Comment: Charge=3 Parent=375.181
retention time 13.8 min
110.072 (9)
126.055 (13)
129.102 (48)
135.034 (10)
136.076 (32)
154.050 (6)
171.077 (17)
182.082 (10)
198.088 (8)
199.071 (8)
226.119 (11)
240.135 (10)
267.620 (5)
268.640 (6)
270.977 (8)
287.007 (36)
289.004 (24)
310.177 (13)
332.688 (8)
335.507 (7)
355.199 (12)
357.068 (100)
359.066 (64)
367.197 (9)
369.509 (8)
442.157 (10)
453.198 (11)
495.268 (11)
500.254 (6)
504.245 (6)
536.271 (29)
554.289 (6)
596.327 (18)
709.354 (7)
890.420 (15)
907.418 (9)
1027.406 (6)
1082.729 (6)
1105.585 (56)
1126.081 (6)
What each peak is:
182.082: y1
310.177: y2
536.271: y4
268.640: y4++
332.688: y5++
890.420: y7-H2O
198.088: b2-H2O
199.071: b2-NH3
442.157: b4-H2O
369.509: prec-NH3+++
355.199: int(KPE)
136.076: immonium Y
Plausible peptides:
* QSEDKPEKY	very high, 99%
Molecular formula: C48H74N12O19 | Cleavages seen: 4 of 8 | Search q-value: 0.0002 | Species: Homo sapiens | Measured neutral mass: 1122.521 Da | Order taken from the database: Q1-D4, P6-E7

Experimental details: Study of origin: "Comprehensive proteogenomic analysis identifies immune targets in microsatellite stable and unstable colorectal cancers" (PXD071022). The sample originates from Homo sapiens. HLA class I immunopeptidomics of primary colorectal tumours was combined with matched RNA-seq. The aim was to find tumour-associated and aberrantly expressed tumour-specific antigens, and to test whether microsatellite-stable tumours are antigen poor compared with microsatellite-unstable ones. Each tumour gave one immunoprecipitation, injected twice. Experimental condition: material: primary tumor tissue (large intestine); clinical group: mucinous adenocarcinoma; extract: HLA class I peptides (W6/32 immunoprecipitation). The experiment did not involve protease digestion of the sample. Instrument for these spectra: Orbitrap Ascend.